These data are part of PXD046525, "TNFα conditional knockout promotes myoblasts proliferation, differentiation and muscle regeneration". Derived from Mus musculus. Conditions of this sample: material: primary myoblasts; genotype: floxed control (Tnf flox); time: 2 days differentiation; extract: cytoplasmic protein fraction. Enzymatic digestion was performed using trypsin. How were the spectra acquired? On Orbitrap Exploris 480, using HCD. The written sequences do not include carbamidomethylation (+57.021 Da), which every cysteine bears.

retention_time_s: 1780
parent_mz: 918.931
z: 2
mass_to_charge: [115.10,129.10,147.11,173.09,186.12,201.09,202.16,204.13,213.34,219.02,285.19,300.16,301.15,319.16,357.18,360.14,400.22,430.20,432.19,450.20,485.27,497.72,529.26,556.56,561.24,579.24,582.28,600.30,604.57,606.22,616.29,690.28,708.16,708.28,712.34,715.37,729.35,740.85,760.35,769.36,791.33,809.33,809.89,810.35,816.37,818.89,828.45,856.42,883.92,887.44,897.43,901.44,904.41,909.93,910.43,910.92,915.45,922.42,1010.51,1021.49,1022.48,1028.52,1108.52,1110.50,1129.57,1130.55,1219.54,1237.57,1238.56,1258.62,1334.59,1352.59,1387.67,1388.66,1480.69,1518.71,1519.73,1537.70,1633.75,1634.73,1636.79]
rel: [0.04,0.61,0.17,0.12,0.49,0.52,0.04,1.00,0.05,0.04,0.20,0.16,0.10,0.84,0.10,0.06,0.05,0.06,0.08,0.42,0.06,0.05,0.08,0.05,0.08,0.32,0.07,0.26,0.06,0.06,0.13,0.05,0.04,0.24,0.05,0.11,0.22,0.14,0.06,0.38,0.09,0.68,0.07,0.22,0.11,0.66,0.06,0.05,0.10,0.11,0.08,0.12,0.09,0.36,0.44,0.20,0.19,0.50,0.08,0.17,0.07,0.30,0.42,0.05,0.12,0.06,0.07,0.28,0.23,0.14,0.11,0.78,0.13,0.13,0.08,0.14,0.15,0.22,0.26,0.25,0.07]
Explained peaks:
y1-H2O	129.10
y1	147.11
a2	173.09
y2-H2O	186.12
b2	201.09
y2	204.13
int. VGK	285.19
b3	300.16
y3-H2O	301.15
y3	319.16
b4	357.18
int. TEE	360.14
int. VGKD	400.22
int. GKDE	430.20
y4-H2O	432.19
y4	450.20
b5	485.27
y5-H2O	561.24
y5	579.24
b6	600.30
y6-H2O	690.28
y6	708.28
b7	729.35
y13++	740.85
y14-H2O++	760.35
y14++	769.36
y7-H2O	791.33
y7	809.33
y15-H2O++	809.89
b8	816.37
y15++	818.89
a9	887.44
b9-H2O	897.43
y8-H2O	904.41
prec-H2O++	909.93
prec-NH3++	910.43
b9	915.45
y8	922.42
b10-H2O	1010.51
y9	1021.49
b10	1028.52
y10	1108.52
b11	1129.57
y11-H2O	1219.54
y11	1237.57
b12	1258.62
y12-H2O	1334.59
y12	1352.59
b13	1387.67
b13 13C	1388.66
y13	1480.69
b14	1518.71
y14	1537.70
b15	1633.75
y15	1636.79
Possible peptides:
1. AEVGKDESVITEEMN[+0.9840]GK (99%)
Modified residues: deamidation on N15
Chemical formula: C75H125N19O32S
Share of listed intensity explained: 85%
Cleavages seen: 15 of 16
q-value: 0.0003
Protein: Band 4.1-like protein 2 (Epb41l2, O70318)
Measured neutral mass: 1835.847 Da
Order not fixed by the main ion series: A1-E2